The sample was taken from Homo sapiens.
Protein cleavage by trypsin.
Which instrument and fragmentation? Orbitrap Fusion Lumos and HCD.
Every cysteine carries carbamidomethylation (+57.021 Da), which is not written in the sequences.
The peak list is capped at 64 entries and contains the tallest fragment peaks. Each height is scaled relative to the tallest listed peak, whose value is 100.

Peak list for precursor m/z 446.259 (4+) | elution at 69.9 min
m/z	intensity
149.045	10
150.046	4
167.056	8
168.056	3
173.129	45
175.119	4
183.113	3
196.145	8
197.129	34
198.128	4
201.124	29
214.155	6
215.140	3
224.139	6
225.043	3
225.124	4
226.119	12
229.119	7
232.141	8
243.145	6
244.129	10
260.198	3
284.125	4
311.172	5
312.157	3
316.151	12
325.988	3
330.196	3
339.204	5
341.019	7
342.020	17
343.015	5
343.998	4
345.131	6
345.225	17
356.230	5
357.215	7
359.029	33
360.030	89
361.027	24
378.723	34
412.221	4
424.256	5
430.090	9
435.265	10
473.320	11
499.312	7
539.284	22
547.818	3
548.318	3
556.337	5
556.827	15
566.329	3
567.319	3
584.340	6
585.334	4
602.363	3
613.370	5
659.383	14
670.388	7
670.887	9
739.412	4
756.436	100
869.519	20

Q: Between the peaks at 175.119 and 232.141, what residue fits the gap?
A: Peak-to-peak difference 57.022; matches glycine (G), residue mass 57.021.

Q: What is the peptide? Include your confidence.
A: QLSLDIN[Deamidated]KLPGEKLGR - 0.98

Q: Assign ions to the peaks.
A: 173.129 is internal LS-CO; 175.119 is y1; 183.113 is internal LS-H2O; 201.124 is internal LS; 214.155 is a2; 224.139 is b2-H2O; 225.124 is b2-NH3; 229.119 is internal LD; 232.141 is y2; 244.129 is internal N[Deamidated]K; 284.125 is internal PGE; 311.172 is b3-H2O; 312.157 is b3-NH3; 316.151 is internal SLD; 330.196 is y6 2+; 345.225 is y3; 357.215 is internal IN[Deamidated]K; 378.723 is y7 2+; 412.221 is internal PGEK; 424.256 is b4-H2O; 435.265 is y8 2+; 473.320 is y4; 499.312 is y9 2+; 539.284 is b5-H2O; 547.818 is y10-H2O 2+; 548.318 is y10-NH3 2+; 556.827 is y10 2+; 585.334 is y5-NH3; 602.363 is y5; 613.370 is y11 2+; 659.383 is y6; 670.887 is y12 2+; 739.412 is y7-NH3; 756.436 is y7; 869.519 is y8

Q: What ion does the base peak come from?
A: For m/z 756.436, the assignment is y7: the last 7 residues (PGEKLGR), charge 1+.

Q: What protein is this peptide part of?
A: Bromodomain-containing protein 4 (BRD4, O60885), residues 617 to 632; it is shared, with other genes numbering 1.

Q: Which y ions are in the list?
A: y1, y2, y3, y4, y5, y6, y7, y8, y9, y10, y11 and y12.

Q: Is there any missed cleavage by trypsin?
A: The missed-cleavage count is 2, with no cut after K8 and K13.